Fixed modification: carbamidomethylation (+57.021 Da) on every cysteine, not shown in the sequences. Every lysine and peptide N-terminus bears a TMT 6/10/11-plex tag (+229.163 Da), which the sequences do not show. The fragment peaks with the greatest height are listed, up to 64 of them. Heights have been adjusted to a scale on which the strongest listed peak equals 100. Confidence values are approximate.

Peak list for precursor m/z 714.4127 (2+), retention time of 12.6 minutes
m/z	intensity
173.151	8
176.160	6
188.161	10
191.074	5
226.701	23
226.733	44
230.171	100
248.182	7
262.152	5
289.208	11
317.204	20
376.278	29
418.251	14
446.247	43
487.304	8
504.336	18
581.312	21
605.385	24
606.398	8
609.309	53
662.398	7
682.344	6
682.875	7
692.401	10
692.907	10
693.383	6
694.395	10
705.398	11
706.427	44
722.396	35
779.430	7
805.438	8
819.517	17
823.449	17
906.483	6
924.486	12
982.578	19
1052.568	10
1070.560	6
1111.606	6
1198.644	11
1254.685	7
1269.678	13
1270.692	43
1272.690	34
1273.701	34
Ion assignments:
tag ion 230.17
b3 609.31
y4 706.43
b2 446.25
b4 722.40
y1 376.28
y3 605.39
a3 581.31
b1 317.20
y6 982.58
y2 504.34
y5 819.52
b5 823.45
a2 418.25
b6 924.49
precursor-H2O^2+ 705.40
a1 289.21
b7 1052.57
a4 694.40
y2-NH3 487.30
b5-H2O 805.44
y3 iso1 606.40
y7 1111.61
b6-H2O 906.48
Proposed peptide: SEYITTQK 90%
Modifications: only the fixed ones
Chemical formula: C58[13C]8H108N12[15N]2O20
Calculated monoisotopic mass: 1426.8073 Da
Precursor error: +2.5 ppm
Explained intensity: 64%
Bond coverage: 7 of 7
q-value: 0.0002
Order not shown by the fragments: none

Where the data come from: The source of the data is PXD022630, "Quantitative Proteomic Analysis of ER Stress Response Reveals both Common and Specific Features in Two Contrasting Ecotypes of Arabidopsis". Species sampled: Arabidopsis thaliana. Recorded for this sample: material: whole seedlings. Digestion was done with trypsin. Fragmentation: HCD; instrument: Q Exactive.